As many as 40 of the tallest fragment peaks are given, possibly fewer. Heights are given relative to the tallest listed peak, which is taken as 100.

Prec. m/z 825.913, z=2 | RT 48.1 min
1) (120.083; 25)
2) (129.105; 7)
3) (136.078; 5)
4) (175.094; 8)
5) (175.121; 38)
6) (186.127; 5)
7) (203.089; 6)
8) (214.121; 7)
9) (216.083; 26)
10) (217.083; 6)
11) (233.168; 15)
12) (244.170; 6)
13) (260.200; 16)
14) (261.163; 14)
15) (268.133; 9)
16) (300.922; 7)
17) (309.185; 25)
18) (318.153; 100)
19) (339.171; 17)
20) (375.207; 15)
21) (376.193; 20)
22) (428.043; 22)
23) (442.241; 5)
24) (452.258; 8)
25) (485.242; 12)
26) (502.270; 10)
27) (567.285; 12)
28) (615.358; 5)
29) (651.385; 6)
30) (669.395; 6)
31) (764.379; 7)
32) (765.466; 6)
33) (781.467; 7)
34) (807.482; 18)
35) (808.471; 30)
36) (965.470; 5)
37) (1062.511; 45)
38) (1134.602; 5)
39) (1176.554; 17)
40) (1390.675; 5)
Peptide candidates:
1. FLNVNPSNTTWSNR at M+1 [fair]
2. FLN[+0.9840]VNPSNTTWSNR [speculative]
The extra dalton could be deamidation or an isotope peak.
Observed mass: 1649.811 Da (M+1 peak)
Peak assignments under the best match:
1062.511  y(9)
175.121  y(1)
120.083  immonium F
1176.554  y(10)
233.168  a(2)
375.207  b(3)
261.163  b(2)
764.379  y(6)

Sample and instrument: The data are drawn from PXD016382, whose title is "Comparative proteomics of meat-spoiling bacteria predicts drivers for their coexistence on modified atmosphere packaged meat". Experimental condition: material: bacterial cells; medium: meat simulation medium; time: exponential growth phase. Digestion enzyme: trypsin. Acquired on Q Exactive HF-X with HCD.